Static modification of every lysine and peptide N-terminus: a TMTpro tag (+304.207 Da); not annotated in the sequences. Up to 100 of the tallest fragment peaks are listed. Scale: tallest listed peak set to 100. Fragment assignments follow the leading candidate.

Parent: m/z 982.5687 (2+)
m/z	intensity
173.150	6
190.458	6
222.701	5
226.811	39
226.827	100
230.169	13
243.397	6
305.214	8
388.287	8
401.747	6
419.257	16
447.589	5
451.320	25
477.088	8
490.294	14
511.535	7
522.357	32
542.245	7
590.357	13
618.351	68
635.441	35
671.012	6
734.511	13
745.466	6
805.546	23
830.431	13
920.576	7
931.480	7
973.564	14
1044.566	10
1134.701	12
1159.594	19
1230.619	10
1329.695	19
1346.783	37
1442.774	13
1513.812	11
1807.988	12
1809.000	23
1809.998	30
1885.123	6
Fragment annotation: 451.32 [y1 +K] | 522.36 [y2 +A] | 635.44 [y3 +L] | 734.51 [y4 +V] | 805.55 [y5 +A] | 920.58 [y6 +D] | 1134.70 [y8 +TL] | 1346.78 [y10 +PD] | 419.26 [b1 +N] | 490.29 [b2 +A] | 618.35 [b3 +Q] | 830.43 [b5 +PD] | 931.48 [b6 +T] | 1044.57 [b7 +L] | 1159.59 [b8 +D] | 1230.62 [b9 +A] | 1329.70 [b10 +V] | 1442.77 [b11 +L] | 1513.81 [b12 +A] | 590.36 [a3] | 973.56 [parent-H2O++] | 542.25 [internal PDTLD] | 305.21 [tag ion]
Candidate peptides:
1) NAQPDTLDAVLAK - 99%
Chemical formula: C74[13C]14H148N18[15N]4O27
Precursor mass error: -0.4 ppm
Observed mass: 1963.123 Da

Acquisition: Proteolysis: trypsin. The instrument in this experiment was Orbitrap Fusion Lumos.